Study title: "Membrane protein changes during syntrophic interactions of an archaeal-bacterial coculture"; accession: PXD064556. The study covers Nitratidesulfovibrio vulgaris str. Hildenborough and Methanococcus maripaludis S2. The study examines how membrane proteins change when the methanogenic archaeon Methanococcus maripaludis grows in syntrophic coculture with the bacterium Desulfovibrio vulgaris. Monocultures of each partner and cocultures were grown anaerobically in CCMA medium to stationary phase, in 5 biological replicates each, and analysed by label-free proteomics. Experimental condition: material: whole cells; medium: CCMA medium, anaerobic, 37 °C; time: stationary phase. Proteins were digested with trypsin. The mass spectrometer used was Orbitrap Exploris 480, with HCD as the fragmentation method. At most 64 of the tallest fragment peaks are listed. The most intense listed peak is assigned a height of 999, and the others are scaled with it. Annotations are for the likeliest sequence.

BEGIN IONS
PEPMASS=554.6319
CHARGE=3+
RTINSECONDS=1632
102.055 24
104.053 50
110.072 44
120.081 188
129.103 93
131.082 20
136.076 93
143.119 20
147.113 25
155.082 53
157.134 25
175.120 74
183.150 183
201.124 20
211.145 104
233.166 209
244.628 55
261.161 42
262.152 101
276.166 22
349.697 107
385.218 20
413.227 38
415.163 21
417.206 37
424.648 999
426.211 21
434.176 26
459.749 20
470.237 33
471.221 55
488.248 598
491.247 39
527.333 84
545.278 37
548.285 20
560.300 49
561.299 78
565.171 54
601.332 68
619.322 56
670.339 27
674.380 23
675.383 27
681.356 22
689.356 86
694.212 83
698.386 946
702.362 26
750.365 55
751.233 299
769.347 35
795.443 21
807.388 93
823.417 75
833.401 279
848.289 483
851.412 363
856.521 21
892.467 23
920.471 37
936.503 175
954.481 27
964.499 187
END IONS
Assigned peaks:
  102.055 imm(E)
  104.053 imm(M)
  136.076 imm(Y)
  175.120 y1
  183.150 int IP-CO
  211.145 int IP
  244.628 y4++
  262.152 y2
  349.697 y6++
  417.206 b7-H2O++
  426.211 b7++
  470.237 y4-H2O
  471.221 y4-NH3
  488.248 y4
  601.332 y5
  619.322 b5
  681.356 y6-NH3
  698.386 y6
  750.365 b6
  823.417 a7
  833.401 b7-H2O
  851.412 b7
  936.503 a8
  964.499 b8
Possible peptides:
1. YLRGEMTIPLPESR - firm
Mods: none; Elemental formula: C73H120N20O22S; Mass error: +7.9 ppm; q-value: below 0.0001; Source protein: UvrABC system protein A (uvrA, Q72AK5); Position in protein: 604-617; Neutral mass: 1660.874 Da